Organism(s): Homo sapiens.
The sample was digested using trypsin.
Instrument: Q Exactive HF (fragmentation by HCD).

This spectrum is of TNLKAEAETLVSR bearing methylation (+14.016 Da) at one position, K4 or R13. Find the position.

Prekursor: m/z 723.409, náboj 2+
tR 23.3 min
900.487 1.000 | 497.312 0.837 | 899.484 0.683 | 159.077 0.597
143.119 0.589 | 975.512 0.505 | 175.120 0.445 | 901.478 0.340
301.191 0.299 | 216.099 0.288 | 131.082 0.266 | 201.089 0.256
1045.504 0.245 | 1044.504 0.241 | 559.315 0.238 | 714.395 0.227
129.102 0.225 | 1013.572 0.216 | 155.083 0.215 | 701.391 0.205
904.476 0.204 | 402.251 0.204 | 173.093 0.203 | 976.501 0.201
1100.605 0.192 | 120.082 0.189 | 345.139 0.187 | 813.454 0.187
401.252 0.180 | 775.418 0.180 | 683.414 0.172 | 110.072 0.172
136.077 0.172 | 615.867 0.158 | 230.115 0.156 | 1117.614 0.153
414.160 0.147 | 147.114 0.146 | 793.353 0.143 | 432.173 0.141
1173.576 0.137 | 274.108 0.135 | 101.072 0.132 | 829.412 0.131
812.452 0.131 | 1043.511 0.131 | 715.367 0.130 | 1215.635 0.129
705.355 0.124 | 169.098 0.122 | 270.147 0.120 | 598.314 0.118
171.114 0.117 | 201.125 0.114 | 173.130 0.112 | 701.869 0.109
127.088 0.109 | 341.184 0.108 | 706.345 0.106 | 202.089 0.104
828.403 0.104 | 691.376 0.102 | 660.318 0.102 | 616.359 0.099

K4 accounts for y1 at 175.120, y8 at 904.476 and y9 at 975.512, which R13 cannot do. The modification sits at K4, so the peptide is TNLK[Methyl]AEAETLVSR.

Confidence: probable, 90%
What each peak is: 175.120 = y1, 775.418 = y7, 904.476 = y8, 975.512 = y9, 1117.614 = y10, 559.315 = y10 2+, 615.867 = y11 2+, 216.099 = b2, 1100.605 = y10-NH3, 301.191 = a3, 714.395 = precursor-H2O 2+